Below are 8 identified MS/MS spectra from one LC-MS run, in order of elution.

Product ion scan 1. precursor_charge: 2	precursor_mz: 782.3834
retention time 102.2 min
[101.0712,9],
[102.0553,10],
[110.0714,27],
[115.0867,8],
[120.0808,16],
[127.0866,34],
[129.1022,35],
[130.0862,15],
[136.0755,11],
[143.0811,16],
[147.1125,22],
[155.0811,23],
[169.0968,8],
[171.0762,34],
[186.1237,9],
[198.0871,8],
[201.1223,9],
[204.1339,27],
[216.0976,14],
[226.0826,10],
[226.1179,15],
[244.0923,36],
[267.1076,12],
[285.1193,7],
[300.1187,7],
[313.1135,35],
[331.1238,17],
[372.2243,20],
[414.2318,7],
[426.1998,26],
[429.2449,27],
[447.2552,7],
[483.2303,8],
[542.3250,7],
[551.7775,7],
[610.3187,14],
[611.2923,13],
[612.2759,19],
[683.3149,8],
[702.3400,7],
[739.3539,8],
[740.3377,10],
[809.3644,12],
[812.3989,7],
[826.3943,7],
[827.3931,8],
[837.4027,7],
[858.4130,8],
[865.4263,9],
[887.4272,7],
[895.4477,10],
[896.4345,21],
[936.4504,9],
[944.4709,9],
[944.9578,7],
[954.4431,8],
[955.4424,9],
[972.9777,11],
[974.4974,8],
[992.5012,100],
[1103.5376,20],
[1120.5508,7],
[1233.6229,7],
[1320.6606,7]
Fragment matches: y_10 = 992.5012 | b_2 = 244.0923 | b_3-H2O = 313.1135 | y_1-H2O = 129.1022 | y_5-H2O = 429.2449 | b_4-H2O = 426.1998 | y_1 = 147.1125 | y_11-NH3 = 1103.5376 | y_4-H2O = 372.2243 | b_3 = 331.1238 | internal-QP = 226.1179 | y_1-NH3 = 130.0862 | a_2 = 216.0976 | y_6 = 610.3187 | Y immonium = 136.0755 | b_2-H2O = 226.0826 | E immonium = 102.0553 | y_9 = 895.4477 | Q immonium = 101.0712 | internal-SL = 201.1223 | b_9 13C = 955.4424 | y_10-H2O = 974.4974 | b_9 = 954.4431 | y_11 = 1120.5508 | y_5 = 447.2552 | y_11-H2O 2+ = 551.7775
Matches:
  NESLQPLGDYGVGSK (confidence 98%)
Bonds covered: 8 of 14 | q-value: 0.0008 | Protein: C-Jun-amino-terminal kinase-interacting protein 3 (MAPK8IP3, Q9UPT6) | Cleavage: one end was not made by the enzyme

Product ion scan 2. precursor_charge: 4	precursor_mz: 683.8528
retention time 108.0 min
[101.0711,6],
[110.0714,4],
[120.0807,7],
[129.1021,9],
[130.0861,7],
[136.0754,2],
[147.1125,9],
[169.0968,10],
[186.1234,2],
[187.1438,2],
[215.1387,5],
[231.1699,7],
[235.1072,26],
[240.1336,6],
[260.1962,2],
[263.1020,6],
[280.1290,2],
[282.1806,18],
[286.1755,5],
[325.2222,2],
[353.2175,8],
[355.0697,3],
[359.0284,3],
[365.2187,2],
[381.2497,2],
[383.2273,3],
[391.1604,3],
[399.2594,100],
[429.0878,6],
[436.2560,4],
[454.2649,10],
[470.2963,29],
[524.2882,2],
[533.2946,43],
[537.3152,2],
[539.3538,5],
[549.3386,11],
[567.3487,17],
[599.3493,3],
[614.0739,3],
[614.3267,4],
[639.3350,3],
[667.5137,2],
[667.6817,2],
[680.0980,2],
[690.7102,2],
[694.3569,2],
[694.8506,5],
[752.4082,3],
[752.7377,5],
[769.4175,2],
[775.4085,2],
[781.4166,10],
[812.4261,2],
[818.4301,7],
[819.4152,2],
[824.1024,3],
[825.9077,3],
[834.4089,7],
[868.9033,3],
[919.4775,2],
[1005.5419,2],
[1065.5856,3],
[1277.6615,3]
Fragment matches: y_8 2+ = 533.2946 | a_2 = 235.1072 | y_20 3+ = 781.4166 | y_1 = 147.1125 | y_1-H2O = 129.1021 | b_15 2+ = 834.4089 | F immonium = 120.0807 | y_1-NH3 = 130.0861 | Q immonium = 101.0711 | b_2 = 263.1020 | y_19 3+ 13C = 752.7377 | H immonium = 110.0714 | y_10 = 1277.6615 | y_8 = 1065.5856 | b_3 = 391.1604 | y_19 3+ = 752.4082 | y_21 3+ = 824.1024 | y_10 2+ = 639.3350 | Y immonium = 136.0754 | y_8-H2O 2+ = 524.2882 | y_2 = 260.1962 | y_17 3+ = 690.7102
Matches:
  DFQSGQHVIVRTSPN[+0.9840]HRYTFTLK (confidence 90%)
Bonds covered: 8 of 22 | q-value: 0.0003 | Protein: Vesicle-fusing ATPase (NSF, P46459)

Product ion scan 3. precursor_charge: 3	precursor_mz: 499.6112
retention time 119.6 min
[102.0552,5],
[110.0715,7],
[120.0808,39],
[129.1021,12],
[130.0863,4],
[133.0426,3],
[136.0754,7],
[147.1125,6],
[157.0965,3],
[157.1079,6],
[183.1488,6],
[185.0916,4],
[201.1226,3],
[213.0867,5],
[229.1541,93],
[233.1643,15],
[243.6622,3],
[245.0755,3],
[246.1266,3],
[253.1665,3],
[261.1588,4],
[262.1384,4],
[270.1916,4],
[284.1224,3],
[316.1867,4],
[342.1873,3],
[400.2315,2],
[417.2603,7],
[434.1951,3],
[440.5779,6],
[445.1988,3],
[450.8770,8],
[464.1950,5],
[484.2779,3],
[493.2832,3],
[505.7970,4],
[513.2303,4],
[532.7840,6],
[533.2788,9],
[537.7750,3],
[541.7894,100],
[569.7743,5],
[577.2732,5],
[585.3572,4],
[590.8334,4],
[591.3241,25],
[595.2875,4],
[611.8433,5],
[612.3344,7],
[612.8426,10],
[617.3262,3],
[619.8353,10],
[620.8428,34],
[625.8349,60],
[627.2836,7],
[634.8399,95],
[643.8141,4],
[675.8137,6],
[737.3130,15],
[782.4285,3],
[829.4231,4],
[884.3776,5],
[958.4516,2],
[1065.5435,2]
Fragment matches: b_9 2+ = 541.7894 | b_11 2+ = 634.8399 | y_2 = 229.1541 | b_11-H2O 2+ = 625.8349 | F immonium = 120.0808 | b_10 2+ = 591.3241 | b_9-NH3 2+ = 533.2788 | b_9-H2O 2+ = 532.7840 | E immonium = 102.0552 | internal-SP = 185.0916 | y_3 = 316.1867 | internal-RL = 270.1916 | b_8 2+ = 484.2779 | internal-PAD = 284.1224 | b_6-NH3 = 782.4285 | internal-SP-CO = 157.0965 | b_9-NH3 = 1065.5435 | b_6 2+ = 400.2315
Matches:
  RPFERLPADVSPI (confidence 85%)
Bonds covered: 5 of 12 | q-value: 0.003 | Cleavage: one end was not made by the enzyme

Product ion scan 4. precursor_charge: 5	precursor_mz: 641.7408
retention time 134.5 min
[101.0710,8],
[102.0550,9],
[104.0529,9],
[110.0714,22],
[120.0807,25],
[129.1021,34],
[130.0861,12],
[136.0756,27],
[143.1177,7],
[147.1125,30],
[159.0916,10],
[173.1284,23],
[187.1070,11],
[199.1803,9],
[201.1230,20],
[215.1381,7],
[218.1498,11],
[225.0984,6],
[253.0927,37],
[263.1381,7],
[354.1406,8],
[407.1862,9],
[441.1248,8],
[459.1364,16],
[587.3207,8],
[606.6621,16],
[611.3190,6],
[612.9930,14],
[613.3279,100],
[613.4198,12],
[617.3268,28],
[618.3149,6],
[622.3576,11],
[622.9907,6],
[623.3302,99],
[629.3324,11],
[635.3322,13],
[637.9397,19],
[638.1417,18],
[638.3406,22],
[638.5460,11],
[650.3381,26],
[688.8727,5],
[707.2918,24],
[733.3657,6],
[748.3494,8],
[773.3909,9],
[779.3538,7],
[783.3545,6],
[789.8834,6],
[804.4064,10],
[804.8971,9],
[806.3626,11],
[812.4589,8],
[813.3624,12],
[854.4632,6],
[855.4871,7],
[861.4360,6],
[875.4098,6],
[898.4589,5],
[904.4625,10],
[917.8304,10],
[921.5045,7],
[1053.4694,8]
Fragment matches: b_2 = 253.0927 | y_1-H2O = 129.1021 | y_1 = 147.1125 | Y immonium = 136.0756 | y_13 2+ = 650.3381 | H immonium = 110.0714 | p-NH3 5+ 13C = 638.3406 | y_2-NH3 = 201.1230 | p-H2O 5+ = 637.9397 | p-NH3 5+ = 638.1417 | y_1-NH3 = 130.0861 | y_6 = 622.3576 | y_2 = 218.1498 | p-NH3 5+ 13C2 = 638.5460 | y_28 3+ = 917.8304 | E immonium = 102.0550 | b_3 = 354.1406 | y_24 3+ = 812.4589 | y_9 = 921.5045 | a_2 = 225.0984
Matches:
  DHTVSGN[+0.9840]GLGIRIVGGKEIPGHSGEIGAYIAK as its M+1 isotope (confidence 90%)
Bonds covered: 9 of 31 | Protein: Protein piccolo (PCLO, Q9Y6V0)

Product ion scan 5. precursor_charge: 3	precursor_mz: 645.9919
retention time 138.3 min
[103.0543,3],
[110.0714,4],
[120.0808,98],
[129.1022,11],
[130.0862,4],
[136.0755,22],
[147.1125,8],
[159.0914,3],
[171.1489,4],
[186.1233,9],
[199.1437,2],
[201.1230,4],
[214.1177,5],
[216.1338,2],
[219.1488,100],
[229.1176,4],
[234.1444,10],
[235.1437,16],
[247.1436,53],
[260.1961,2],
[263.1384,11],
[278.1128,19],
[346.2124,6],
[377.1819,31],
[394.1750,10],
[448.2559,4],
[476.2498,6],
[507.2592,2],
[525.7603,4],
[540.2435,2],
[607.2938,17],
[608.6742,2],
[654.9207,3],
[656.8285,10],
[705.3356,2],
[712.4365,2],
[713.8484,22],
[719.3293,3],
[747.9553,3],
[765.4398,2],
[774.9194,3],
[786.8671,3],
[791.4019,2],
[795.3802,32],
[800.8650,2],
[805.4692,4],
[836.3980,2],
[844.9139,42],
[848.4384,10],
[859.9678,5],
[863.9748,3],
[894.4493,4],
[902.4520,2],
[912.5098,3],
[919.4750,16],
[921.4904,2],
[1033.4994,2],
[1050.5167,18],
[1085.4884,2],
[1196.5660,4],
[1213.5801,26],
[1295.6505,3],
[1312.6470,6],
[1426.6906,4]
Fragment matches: a_2 = 219.1488 | F immonium = 120.0808 | b_2 = 247.1436 | y_14 2+ = 844.9139 | y_13 2+ = 795.3802 | internal-VYN = 377.1819 | y_10 = 1213.5801 | Y immonium = 136.0755 | y_12 2+ = 713.8484 | internal-YN = 278.1128 | y_9 = 1050.5167 | y_10 2+ = 607.2938 | y_8 = 919.4750 | internal-VY-CO = 235.1437 | internal-VY = 263.1384 | y_1-H2O = 129.1022 | y_2 = 234.1444 | y_7 = 848.4384 | y_3 = 394.1750 | y_11 2+ = 656.8285 | internal-NV-CO = 186.1233 | y_1 = 147.1125 | b_3 = 346.2124 | y_11 = 1312.6470 | internal-VVYN = 476.2498 | internal-NV = 214.1177 | y_1-NH3 = 130.0862 | y_12 = 1426.6906 | internal-VV-CO = 171.1489 | y_15 2+ = 894.4493 | y_9 2+ = 525.7603 | y_13-NH3 2+ = 786.8671 | y_14-NH3 2+ = 836.3980 | y_9-NH3 = 1033.4994 | y_12-NH3 2+ = 705.3356 | y_4 = 507.2592 | y_8-NH3 = 902.4520 | y_2-H2O = 216.1338 | internal-YNVY = 540.2435 | internal-VV = 199.1437
Matches:
  FVVYNVYMAGRQLC[+57.0215]SK as its M+1 isotope (confidence 99%)
Bonds covered: 13 of 15 | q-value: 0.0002 | Protein: Sorting nexin-27 (SNX27, Q96L92)

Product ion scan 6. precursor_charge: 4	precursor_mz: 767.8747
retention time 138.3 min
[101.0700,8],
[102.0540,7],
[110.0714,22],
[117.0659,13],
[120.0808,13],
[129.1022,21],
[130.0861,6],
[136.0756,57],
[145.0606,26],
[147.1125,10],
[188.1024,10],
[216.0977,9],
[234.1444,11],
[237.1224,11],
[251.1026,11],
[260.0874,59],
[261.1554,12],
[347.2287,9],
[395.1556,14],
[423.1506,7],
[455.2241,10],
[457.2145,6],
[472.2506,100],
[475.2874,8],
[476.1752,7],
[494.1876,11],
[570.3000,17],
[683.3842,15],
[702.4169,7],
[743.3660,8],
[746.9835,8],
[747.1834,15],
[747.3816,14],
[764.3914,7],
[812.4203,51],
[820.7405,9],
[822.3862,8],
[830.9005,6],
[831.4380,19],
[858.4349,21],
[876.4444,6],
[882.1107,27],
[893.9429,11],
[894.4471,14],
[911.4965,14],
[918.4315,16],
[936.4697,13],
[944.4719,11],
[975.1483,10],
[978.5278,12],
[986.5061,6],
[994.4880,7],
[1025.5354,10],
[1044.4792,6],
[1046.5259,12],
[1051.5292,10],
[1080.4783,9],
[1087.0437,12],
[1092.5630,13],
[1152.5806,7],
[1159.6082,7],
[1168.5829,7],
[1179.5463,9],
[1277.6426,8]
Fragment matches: y_4 = 472.2506 | b_3 = 260.0874 | Y immonium = 136.0756 | y_15 2+ = 812.4203 | y_24 3+ = 882.1107 | b_2 = 145.0606 | H immonium = 110.0714 | y_23 3+ = 858.4349 | y_1-H2O = 129.1022 | y_8 = 918.4315 | a_4 = 395.1556 | y_16 2+ 13C = 894.4471 | y_25 3+ = 936.4697 | a_2 = 117.0659 | F immonium = 120.0808 | y_9 = 1046.5259 | y_2 = 261.1554 | b_5 = 494.1876 | y_16 2+ = 893.9429 | y_17 2+ = 944.4719 | y_1 = 147.1125 | y_4-NH3 = 455.2241 | y_3 2+ = 188.1024 | y_22 3+ = 820.7405 | b_10 = 1080.4783 | b_11 = 1179.5463 | Q immonium = 101.0700 | y_10 = 1159.6082 | b_5-H2O = 476.1752 | E immonium = 102.0540 | b_4 = 423.1506 | y_1-NH3 = 130.0861
Matches:
  SGDYALERMGVTYGAQAHLKSPFDPNNK as its M+2 isotope (confidence 99%)
Bonds covered: 16 of 27 | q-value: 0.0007 | Protein: Sarcosine dehydrogenase, mitochondrial (SARDH, Q9UL12)

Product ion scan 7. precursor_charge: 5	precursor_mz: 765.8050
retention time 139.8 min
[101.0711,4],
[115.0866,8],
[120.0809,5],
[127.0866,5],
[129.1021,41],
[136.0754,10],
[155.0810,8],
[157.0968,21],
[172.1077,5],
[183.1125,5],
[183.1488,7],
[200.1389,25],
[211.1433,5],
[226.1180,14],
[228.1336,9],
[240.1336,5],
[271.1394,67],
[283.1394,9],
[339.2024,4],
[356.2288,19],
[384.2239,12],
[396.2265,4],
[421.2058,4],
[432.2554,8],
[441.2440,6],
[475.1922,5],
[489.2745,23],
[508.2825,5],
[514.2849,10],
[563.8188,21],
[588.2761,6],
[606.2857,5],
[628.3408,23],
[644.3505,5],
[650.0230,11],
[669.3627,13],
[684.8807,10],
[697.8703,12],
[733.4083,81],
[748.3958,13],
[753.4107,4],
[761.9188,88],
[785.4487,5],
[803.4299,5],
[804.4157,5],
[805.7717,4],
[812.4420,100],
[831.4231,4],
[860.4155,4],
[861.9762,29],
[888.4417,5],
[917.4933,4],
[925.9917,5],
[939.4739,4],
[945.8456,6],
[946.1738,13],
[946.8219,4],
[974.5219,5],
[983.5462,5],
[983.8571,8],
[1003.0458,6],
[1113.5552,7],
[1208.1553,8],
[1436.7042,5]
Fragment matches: y_15 2+ = 812.4420 | y_14 2+ = 761.9188 | y_13 2+ = 733.4083 | b_3 = 271.1394 | a_2 = 129.1021 | y_16 2+ = 861.9762 | internal-NI-CO = 200.1389 | y_13 3+ = 489.2745 | y_11 2+ = 628.3408 | y_10 2+ = 563.8188 | b_2 = 157.0968 | a_4 = 356.2288 | internal-PQ = 226.1180 | b_4 = 384.2239 | y_18 3+ = 650.0230 | y_12 2+ = 684.8807 | Y immonium = 136.0754 | y_9 2+ = 514.2849 | internal-GPQ = 283.1394 | internal-NI = 228.1336 | y_3 = 432.2554 | y_23 2+ = 1208.1553 | internal-GP = 155.0810 | internal-PL-CO = 183.1488 | y_19 2+ = 1003.0458 | b_5 = 441.2440 | y_14 3+ = 508.2825 | y_15-H2O 2+ = 803.4299 | internal-PL = 211.1433 | internal-PAA = 240.1336 | internal-GP-CO = 127.0866 | Q immonium = 101.0711 | y_17-NH3 2+ = 917.4933 | internal-VPAA = 339.2024 | internal-YEK = 421.2058 | y_14-NH3 2+ = 753.4107 | y_23 3+ = 805.7717
Matches:
  GVNIGGAGSYIYEKPLAEGPQVTGPIEVPAARAEERK as its M+1 isotope (confidence 99%)
Bonds covered: 16 of 36 | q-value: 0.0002 | Protein: Cysteine-rich protein 2 (CRIP2, P52943)

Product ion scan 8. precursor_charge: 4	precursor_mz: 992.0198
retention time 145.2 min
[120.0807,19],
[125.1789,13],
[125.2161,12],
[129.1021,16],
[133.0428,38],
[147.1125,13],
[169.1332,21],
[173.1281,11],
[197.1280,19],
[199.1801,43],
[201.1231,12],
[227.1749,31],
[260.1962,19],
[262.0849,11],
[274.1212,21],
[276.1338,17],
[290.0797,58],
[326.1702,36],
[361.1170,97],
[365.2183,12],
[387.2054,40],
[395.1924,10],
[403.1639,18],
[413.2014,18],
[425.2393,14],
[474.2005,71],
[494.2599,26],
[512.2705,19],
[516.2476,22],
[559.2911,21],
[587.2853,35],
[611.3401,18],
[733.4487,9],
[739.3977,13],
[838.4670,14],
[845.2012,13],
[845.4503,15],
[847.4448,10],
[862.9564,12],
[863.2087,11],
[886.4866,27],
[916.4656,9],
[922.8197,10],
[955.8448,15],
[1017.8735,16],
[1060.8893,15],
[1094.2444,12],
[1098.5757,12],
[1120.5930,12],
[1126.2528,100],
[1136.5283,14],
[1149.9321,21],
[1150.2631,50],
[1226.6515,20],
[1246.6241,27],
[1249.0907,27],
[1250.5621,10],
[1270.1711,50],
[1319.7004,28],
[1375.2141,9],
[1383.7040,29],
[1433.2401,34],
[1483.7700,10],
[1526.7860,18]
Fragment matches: y_32 3+ = 1126.2528 | internal-C[+57.0215]EA = 361.1170 | internal-LC[+57.0215]EA = 474.2005 | y_24 2+ = 1270.1711 | y_33 3+ 13C = 1150.2631 | a_2 = 199.1801 | b_3 = 387.2054 | C(cam) immonium = 133.0428 | internal-PVE = 326.1702 | b_5 = 587.2853 | b_2 = 227.1749 | y_25 2+ = 1319.7004 | y_8 = 886.4866 | b_4 = 516.2476 | y_33 3+ = 1149.9321 | a_5 = 559.2911 | y_23 2+ = 1226.6515 | y_2 = 260.1962 | internal-PVESV = 512.2705 | internal-PVESVV = 611.3401 | internal-LC[+57.0215]E = 403.1639 | internal-PVES = 413.2014 | y_1-H2O = 129.1021 | y_29 3+ = 1017.8735 | y_27 3+ = 955.8448 | y_30 3+ = 1060.8893 | y_1 = 147.1125 | y_26 3+ = 922.8197 | y_26-NH3 2+ = 1375.2141
Matches:
  ILC[+57.0215]EAPVESVVQVSGTVISRPAGQENPKMPTGEIEIK as its M+2 isotope (confidence 90%)
Bonds covered: 14 of 36 | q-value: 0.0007 | Protein: Aspartate--tRNA ligase, mitochondrial (DARS2, Q6PI48)

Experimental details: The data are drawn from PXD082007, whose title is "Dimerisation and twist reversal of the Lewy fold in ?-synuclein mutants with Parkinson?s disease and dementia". Sampled organism(s): Homo sapiens. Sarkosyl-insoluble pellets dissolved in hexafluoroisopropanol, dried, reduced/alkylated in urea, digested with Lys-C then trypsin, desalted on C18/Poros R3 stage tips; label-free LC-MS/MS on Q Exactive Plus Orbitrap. Experimental condition: material: brain; extract: sarkosyl-insoluble fraction; method: label-free LC-MS/MS, Q Exactive Plus. Proteins were cut into peptides with trypsin. Fragmentation type: HCD.